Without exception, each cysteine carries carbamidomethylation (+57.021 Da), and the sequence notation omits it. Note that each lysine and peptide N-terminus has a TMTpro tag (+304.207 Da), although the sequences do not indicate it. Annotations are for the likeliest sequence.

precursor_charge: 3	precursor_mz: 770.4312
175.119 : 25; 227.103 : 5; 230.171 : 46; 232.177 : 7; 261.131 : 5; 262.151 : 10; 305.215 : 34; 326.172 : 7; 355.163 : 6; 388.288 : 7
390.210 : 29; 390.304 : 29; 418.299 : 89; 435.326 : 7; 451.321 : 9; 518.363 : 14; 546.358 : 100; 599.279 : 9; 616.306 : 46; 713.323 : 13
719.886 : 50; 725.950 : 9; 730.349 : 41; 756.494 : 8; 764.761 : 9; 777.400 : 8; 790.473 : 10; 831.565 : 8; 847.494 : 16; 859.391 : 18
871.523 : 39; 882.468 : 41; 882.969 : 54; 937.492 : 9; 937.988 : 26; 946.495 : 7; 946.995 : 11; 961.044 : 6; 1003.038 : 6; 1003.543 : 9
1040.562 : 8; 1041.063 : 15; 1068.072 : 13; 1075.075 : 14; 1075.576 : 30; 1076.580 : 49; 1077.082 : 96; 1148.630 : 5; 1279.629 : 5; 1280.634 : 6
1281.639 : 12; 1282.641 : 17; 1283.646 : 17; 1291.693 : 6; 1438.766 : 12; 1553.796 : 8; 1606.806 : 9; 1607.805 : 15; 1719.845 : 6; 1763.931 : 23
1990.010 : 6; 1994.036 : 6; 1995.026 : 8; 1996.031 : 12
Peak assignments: {"546.358": "b2", "418.299": "b1", "882.969": "y12 2+ iso1", "719.886": "y9 2+", "616.306": "y5", "730.349": "y6", "882.468": "y12 2+", "871.523": "b5", "305.215": "intact tag", "390.210": "y3", "390.304": "a1", "937.988": "y13-NH3 2+", "175.119": "y1", "1763.931": "y12", "859.391": "y7", "847.494": "b9 2+", "518.363": "a2", "713.323": "y6-NH3", "1438.766": "y9", "946.995": "y13 2+ iso1", "790.473": "b8 2+", "262.151": "y2", "725.950": "b7 2+", "764.761": "precursor-NH3 3+", "599.279": "y5-NH3", "937.492": "y13-H2O 2+", "756.494": "b4", "777.400": "y10 2+", "1553.796": "y10", "326.172": "internal PLD", "946.495": "y13 2+", "355.163": "internal PEQ", "1291.693": "y8", "227.103": "internal PE"}
Suggested sequence: LQPLDFKENPEQSR, probability 99%
PTMs: only the fixed ones
Chemical formula: C90[13C]14H167N23[15N]4O31
Monoisotopic mass: 2308.2672 Da
Matched intensity: 64%
Cleavages seen: 11 of 13
Source protein: Antithrombin-III (Serpinc1, P32261)
Protein positions: 203-216
Precursor neutral mass: 2308.272 Da
Order taken from the database: P3-L4, P10-E11

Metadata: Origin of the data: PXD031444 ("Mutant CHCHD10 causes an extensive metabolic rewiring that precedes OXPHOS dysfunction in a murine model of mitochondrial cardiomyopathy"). Source species: Mus musculus. Peptides were produced with trypsin as the protease. Fragmentation by HCD; spectra measured on Orbitrap Fusion Lumos.